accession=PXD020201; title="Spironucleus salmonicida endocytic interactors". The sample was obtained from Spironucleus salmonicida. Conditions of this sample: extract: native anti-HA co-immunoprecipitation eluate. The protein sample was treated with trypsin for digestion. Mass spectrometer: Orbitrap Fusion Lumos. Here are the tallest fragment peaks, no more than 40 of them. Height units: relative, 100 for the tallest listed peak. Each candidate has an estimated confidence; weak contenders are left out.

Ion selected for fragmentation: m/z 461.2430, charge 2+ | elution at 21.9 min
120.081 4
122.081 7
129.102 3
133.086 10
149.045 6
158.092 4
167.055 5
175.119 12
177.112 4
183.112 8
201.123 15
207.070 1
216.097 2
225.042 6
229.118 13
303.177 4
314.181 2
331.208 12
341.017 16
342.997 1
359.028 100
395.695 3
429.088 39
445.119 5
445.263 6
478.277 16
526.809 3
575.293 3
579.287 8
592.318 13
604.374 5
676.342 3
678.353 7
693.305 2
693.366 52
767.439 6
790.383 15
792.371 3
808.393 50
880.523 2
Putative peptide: IDTNFGVR, probability 99%
Formula: C40H64N12O13
Calculated monoisotopic mass: 920.4716 Da
Precursor error: -0.1 ppm
Explained intensity: 46%
Bonds covered: 6 of 7
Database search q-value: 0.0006
Residues the ladder does not order: G6-V7
Fragment annotation:
175.119 y1
331.208 y3
478.277 y4
592.318 y5
693.366 y6
808.393 y7
229.118 b2
158.092 y1-NH3
314.181 y3-NH3
575.293 y5-NH3
676.342 y6-NH3
790.383 y7-H2O
395.695 y7-H2O²⁺
201.123 a2
216.097 internal-TN
120.081 imm(F)